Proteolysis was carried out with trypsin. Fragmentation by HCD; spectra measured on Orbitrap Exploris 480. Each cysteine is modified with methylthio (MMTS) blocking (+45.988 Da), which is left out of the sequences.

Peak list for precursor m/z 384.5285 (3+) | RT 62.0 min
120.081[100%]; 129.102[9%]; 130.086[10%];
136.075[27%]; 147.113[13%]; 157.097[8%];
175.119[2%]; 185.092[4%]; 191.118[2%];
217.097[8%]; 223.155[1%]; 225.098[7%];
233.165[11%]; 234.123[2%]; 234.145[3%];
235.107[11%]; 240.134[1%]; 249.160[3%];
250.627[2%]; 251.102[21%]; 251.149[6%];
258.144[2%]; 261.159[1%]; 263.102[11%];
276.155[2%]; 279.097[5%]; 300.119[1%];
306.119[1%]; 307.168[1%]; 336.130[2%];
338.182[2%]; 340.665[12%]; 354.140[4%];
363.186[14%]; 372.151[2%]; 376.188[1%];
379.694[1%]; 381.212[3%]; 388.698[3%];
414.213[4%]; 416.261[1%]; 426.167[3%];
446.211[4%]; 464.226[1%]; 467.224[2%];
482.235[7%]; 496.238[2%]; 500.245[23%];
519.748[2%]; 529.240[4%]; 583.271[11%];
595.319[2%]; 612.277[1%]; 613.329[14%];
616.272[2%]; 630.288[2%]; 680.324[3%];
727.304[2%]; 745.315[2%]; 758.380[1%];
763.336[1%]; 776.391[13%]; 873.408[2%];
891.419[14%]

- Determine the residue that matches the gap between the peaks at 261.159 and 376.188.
  Gap of 115.029 observed, consistent with residue mass 115.027 for aspartate (D).

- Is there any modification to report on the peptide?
  No modification to report.

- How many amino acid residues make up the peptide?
  Its length is 9 residues.

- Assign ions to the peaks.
  147.113 y1 | 276.155 y2 | 363.186 y3 | 500.245 y4 | 250.627 y4++ | 613.329 y5 | 307.168 y5++ | 776.391 y6 | 388.698 y6++ | 891.419 y7 | 446.211 y7++ | 519.748 y8++ | 261.159 b2 | 376.188 b3 | 129.102 y1-H2O | 130.086 y1-NH3 | 258.144 y2-H2O | 482.235 y4-H2O | 595.319 y5-H2O | 758.380 y6-H2O | 379.694 y6-H2O++ | 873.408 y7-H2O | 233.165 a2 | 223.155 LH-CO internal | 225.098 HS internal | 235.107 FD-CO internal | 251.102 DY-CO internal | 251.149 LH internal | 263.102 FD internal | 279.097 DY internal | 336.130 HSE-H2O internal | 338.182 LHS internal | 354.140 HSE internal | 414.213 YLH internal | 426.167 FDY internal | 467.224 LHSE internal | 529.240 DYLH internal | 120.081 immonium F | 136.075 immonium Y

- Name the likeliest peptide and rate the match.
  1) LFDYLHSEK - 0.99

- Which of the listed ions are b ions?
  b2 and b3.

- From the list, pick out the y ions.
  y1, y2, y3, y4, y5, y6, y7 and y8.

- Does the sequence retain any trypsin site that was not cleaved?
  It has none.